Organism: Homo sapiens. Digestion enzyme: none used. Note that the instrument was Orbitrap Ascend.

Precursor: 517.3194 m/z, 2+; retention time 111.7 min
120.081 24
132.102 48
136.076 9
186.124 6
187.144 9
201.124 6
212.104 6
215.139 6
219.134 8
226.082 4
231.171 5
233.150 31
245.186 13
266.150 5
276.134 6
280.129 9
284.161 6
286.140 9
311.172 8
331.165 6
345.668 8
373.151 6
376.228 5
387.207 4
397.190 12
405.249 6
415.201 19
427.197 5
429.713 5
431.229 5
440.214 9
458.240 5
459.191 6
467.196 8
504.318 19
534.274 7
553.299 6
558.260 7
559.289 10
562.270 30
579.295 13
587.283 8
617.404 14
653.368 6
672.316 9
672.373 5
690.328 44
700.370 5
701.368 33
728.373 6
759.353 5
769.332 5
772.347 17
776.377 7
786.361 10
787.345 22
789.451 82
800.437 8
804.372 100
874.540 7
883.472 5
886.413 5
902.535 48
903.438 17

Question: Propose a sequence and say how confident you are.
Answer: KYLVIGDLL 0.95

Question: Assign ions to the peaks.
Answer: 132.102: y1, 245.186: y2, 405.249: b3, 504.318: b4, 617.404: b5, 789.451: b7, 902.535: b8, 874.540: a8, 286.140: internal IGD, 136.076: immonium Y
Looks chimeric with: MPSVFQNVL [z=2] - 231.171: y2, 415.201: b4, 562.270: b5, 690.328: b6, 804.372: b7, 903.438: b8